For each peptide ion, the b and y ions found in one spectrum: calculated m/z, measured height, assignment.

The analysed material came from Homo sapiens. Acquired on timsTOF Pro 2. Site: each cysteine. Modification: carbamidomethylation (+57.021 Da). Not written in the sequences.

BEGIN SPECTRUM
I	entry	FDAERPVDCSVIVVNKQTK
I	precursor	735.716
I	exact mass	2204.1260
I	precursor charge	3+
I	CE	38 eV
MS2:
408.7505 ... 52 y7^2
465.7194 ... 54 b8^2
504.3140 ... 27 y4
558.3428 ... 19 y10^2
589.2508 ... 53 b10^2
618.3569 ... 53 y5
619.2834 ... 34 b5
638.3581 ... 43 y11^2
638.7850 ... 50 b11^2
695.3270 ... 58 b12^2
695.8716 ... 51 y12^2
717.4254 ... 100 y6
816.4938 ... 38 y7
929.5778 ... 49 y8
930.4316 ... 33 b8
1029.5360 ... 58 y18^2
1177.4943 ... 12 b10
1276.5626 ... 15 b11
1389.6467 ... 25 b12
END SPECTRUM

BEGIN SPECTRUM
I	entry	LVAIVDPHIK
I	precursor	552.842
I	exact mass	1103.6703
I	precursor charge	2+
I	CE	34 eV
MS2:
213.1598 ... 9 b2
260.1969 ... 9 y2
284.1969 ... 20 b3
397.2558 ... 22 y3
397.2809 ... 9 b4
494.3085 ... 51 y4
496.3493 ... 9 b5
609.3355 ... 20 y5
611.3763 ... 9 b6
708.4039 ... 34 y6
708.4291 ... 9 b7
821.4880 ... 24 y7
845.4880 ... 6 b8
892.5251 ... 100 y8
958.5720 ... 6 b9
991.5935 ... 17 y9
END SPECTRUM

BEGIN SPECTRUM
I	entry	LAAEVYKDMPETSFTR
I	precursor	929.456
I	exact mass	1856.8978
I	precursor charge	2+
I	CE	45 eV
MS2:
385.2082 ... 47 b4
423.2350 ... 40 y3
484.2766 ... 59 b5
611.3148 ... 69 y5
775.4349 ... 40 b7
837.4101 ... 100 y7
1083.4775 ... 50 y9
1211.5725 ... 44 y10
END SPECTRUM

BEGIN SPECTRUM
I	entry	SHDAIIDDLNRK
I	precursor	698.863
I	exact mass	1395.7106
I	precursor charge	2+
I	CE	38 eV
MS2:
340.1252 ... 100 b3
411.1623 ... 78 b4
524.2463 ... 47 b5
530.3409 ... 57 y4
637.3304 ... 76 b6
645.3679 ... 58 y5
752.3574 ... 52 b7
760.3948 ... 43 y6
873.4789 ... 75 y7
980.4683 ... 57 b9
986.5629 ... 56 y8
1057.6000 ... 50 y9
1172.6270 ... 33 y10
END SPECTRUM

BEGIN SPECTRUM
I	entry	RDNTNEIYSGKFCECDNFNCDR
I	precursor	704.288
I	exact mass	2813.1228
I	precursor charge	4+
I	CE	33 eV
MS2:
365.6594 ... 51 b6^2
386.1783 ... 24 b3
413.1690 ... 5 y6^2
450.1765 ... 34 y3
564.2195 ... 53 y4
601.2689 ... 40 b5
711.2879 ... 41 y5
730.3115 ... 100 b6
825.3308 ... 36 y6
843.3955 ... 40 b7
904.8429 ... 52 y14^2
940.3577 ... 33 y7
986.3746 ... 49 y15^2
995.4069 ... 35 b16^2
1006.4589 ... 41 b8
1042.9166 ... 17 y16^2
1052.4283 ... 30 b17^2
1100.3884 ... 49 y8
1214.9832 ... 5 y19^2
1229.4310 ... 7 y9
END SPECTRUM

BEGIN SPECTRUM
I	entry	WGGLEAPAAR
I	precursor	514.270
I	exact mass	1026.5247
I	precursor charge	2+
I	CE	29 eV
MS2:
301.1295 ... 83 b3
414.2459 ... 58 y4
485.2831 ... 38 y5
614.3256 ... 30 y6
784.4312 ... 100 y8
841.4526 ... 46 y9
END SPECTRUM

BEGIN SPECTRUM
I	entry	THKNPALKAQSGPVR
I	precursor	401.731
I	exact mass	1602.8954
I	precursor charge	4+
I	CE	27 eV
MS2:
367.2088 ... 55 b3
371.2401 ... 100 y3
421.7458 ... 75 y8^2
428.2616 ... 52 y4
478.2878 ... 62 y9^2
481.2518 ... 69 b4
481.2825 ... 80 b9^2
515.2936 ... 80 y5
643.3522 ... 66 y6
649.3416 ... 37 b6
714.3893 ... 17 y7
715.3992 ... 75 b14^2
762.4257 ... 31 b7
END SPECTRUM

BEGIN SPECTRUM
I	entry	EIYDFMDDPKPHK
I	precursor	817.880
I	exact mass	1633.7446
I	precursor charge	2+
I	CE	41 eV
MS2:
243.1339 ... 63 b2
381.2245 ... 100 y3
521.2242 ... 41 b4
606.3722 ... 57 y5
668.2926 ... 22 b5
721.3992 ... 58 y6
836.4261 ... 21 y7
914.3600 ... 28 b7
967.4666 ... 12 y8
1029.3870 ... 29 b8
1114.5350 ... 23 y9
1229.5619 ... 33 y10
1254.5347 ... 27 b10
1392.6252 ... 6 y11
1488.6464 ... 35 b12
END SPECTRUM